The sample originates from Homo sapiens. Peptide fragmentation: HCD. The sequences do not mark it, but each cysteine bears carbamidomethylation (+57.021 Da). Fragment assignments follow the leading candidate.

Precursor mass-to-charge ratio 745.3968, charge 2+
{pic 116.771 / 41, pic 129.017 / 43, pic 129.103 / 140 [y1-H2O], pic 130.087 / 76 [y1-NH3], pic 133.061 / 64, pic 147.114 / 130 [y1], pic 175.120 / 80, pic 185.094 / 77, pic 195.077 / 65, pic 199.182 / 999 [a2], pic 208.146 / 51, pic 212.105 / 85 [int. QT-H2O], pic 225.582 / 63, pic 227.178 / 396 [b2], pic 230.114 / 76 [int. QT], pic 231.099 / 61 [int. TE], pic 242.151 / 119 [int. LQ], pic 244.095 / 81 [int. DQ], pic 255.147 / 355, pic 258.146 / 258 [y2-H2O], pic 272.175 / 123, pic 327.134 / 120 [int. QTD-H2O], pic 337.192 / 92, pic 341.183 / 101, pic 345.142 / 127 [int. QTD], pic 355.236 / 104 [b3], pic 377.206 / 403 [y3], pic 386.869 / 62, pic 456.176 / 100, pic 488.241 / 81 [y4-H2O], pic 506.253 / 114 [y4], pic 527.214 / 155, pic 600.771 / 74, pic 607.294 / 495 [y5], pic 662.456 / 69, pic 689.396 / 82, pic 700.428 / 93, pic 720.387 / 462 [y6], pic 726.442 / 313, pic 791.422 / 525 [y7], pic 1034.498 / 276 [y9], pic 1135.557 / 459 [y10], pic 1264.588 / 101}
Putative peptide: ILQTDQALTETEK, 0.99
Modifications: none; Chemical formula: C63H108N16O25; Monoisotopic mass: 1488.7672 Da; Mass error: +8.0 ppm; Cleavages seen: 9 of 12; From protein: Guanylate-binding protein 5 (GBP5, Q96PP8); Observed mass: 1488.779 Da; Residues the ladder does not order: D5-Q6, T11-E12